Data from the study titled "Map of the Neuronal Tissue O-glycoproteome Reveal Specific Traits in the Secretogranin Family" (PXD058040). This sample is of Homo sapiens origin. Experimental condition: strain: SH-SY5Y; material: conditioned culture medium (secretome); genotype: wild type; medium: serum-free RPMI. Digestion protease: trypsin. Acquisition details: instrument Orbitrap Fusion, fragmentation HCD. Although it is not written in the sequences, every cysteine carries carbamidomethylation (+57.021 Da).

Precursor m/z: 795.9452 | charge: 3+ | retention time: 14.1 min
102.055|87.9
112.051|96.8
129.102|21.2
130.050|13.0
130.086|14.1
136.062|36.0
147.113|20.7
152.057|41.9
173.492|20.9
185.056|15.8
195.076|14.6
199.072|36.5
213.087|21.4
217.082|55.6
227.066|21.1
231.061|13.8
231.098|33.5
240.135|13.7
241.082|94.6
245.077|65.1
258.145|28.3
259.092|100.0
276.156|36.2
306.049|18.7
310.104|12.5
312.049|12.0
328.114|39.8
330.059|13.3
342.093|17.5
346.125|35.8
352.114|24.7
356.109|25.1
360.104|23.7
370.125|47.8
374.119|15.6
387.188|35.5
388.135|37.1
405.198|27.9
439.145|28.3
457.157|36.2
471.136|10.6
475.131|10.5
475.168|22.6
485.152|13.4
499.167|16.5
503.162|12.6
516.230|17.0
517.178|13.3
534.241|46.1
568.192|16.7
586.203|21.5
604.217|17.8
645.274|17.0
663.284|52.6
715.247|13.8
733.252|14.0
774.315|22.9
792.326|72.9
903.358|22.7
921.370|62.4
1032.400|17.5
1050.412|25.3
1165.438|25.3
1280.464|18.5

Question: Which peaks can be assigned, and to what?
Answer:
102.055,a1
129.102,y1-H2O
130.086,y1-NH3
147.113,y1
199.072,int ES-H2O
217.082,int ES
227.066,int ED-H2O
231.061,int DD
231.098,a2
241.082,b2-H2O
245.077,int ED
258.145,y2-H2O
259.092,b2
276.156,y2
328.114,b3-H2O
342.093,int DED-H2O
346.125,b3
356.109,int EED-H2O
360.104,int DED
370.125,int EEE-H2O
374.119,int EED
387.188,y3-H2O
388.135,int EEE
405.198,y3
457.157,b4-H2O
475.131,int DEDD
475.168,b4
503.162,int EEED
516.230,y4-H2O
517.178,int EEEE
534.241,y4
586.203,b5-H2O
645.274,y5-H2O
663.284,y5
715.247,b6-H2O
733.252,b6
774.315,y6-H2O
792.326,y6
903.358,y7-H2O
921.370,y7
1032.400,y8-H2O
1050.412,y8
1165.438,y9
1280.464,y10

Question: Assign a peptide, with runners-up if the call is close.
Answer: EESEEEEDEDDEEEEEEEK
Confidence: 99%

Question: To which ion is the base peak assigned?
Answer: The peak at m/z 259.092 is the ion b2, which here means the first 2 residues (EE), charge 1+.